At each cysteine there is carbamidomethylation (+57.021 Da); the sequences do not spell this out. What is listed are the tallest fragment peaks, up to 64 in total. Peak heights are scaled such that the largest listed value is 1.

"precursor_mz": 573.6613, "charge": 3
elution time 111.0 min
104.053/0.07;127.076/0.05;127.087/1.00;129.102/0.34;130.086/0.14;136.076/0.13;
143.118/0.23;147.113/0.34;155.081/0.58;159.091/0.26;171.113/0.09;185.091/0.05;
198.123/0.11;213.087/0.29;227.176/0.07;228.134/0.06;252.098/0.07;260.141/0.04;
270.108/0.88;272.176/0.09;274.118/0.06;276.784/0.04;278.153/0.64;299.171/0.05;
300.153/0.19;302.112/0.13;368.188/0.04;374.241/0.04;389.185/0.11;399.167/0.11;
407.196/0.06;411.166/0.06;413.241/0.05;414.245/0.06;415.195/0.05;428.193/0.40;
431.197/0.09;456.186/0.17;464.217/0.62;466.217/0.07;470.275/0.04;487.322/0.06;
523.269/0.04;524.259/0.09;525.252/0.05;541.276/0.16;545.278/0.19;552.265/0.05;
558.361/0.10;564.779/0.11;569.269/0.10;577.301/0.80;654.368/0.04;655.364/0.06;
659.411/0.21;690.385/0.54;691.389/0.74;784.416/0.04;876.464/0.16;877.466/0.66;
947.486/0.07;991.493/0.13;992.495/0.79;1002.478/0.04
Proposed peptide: GIQEKLDYITALNIK 0.90
Modified residues: none | Calculated mass: 1717.9614 Da | Error: +0.4 ppm | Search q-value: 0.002 | Species: Mus musculus | Neutral mass: 1717.962 Da
Ion assignments: y1-H2O = 129.10 | y1-NH3 = 130.09 | Y immonium = 136.08 | a2 = 143.12 | y1 = 147.11 | b2 = 171.11 | b3 = 299.17 | y3 = 374.24 | y4 = 487.32 | y5 = 558.36 | y6 = 659.41 | b7 = 784.42 | b8 = 947.49
Probable second peptide in the scan: GPDWILGEMK, 2+, precursor 573.29. Ions: b2 = 155.08 | b3 = 270.11 | y2 = 278.15 | y3 = 407.20 | b4 = 456.19 | y4 = 464.22 | b5 = 569.27 | y5 = 577.30 | y6 = 690.39 | y7 = 876.46 | y8 = 991.49

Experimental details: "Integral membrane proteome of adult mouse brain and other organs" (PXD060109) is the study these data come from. Species: Mus musculus. The sample: genotype: wild type; material: kidney; extract: integral membrane fraction (carbonate-extracted); time: adult. The enzyme used for digestion was trypsin.